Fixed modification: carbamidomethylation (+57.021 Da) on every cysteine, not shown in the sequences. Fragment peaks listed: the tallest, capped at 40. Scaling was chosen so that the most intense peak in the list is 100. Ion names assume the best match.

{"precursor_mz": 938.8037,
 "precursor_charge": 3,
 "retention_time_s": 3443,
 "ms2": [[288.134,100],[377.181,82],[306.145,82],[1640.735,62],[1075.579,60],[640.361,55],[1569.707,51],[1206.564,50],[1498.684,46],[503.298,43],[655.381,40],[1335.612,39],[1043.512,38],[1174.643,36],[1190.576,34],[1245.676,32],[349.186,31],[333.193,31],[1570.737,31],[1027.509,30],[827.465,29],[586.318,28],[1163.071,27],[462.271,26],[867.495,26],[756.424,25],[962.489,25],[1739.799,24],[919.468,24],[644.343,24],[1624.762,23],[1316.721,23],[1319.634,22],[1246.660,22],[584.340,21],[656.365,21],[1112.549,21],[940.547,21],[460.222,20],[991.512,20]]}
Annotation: -
Top hit: none found
Measured neutral mass: 2813.389 Da

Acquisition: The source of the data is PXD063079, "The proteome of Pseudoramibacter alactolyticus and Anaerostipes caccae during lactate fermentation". Species listed for the study: Anaerostipes caccae and Pseudoramibacter alactolyticus. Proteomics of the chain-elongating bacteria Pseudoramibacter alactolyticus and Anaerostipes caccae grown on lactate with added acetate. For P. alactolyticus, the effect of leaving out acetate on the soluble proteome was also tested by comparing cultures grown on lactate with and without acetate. Sample conditions: material: cells; time: mid-exponential phase. Enzymatic digestion was performed using trypsin. The peptide ions were fragmented by HCD; the mass spectrometer was Q Exactive.